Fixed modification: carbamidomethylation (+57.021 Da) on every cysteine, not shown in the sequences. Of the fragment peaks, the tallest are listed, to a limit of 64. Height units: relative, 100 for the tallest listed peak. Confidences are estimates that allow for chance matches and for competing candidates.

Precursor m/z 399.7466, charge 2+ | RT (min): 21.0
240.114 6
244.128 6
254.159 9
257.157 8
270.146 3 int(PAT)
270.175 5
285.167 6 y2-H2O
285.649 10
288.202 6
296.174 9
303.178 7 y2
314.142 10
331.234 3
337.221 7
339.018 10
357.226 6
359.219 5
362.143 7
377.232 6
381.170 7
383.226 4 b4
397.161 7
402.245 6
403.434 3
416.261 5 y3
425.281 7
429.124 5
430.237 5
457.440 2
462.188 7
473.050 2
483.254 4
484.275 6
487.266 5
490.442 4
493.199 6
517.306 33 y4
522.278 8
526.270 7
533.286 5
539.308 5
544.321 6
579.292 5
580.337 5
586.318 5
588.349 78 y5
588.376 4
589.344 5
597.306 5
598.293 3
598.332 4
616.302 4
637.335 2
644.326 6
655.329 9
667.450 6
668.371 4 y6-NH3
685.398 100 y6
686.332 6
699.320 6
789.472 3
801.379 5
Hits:
1. IPATLQR (confidence 0.70)
2. LPATIQR (confidence 0.30)
Measured neutral mass: 797.479 Da

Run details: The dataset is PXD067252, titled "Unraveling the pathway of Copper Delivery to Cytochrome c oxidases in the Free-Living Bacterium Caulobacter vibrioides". This one is from Caulobacter vibrioides NA1000. Sample details: strain: NA1000; material: whole cells. The peptides come from proteins digested with trypsin. Instrument = timsTOF Pro.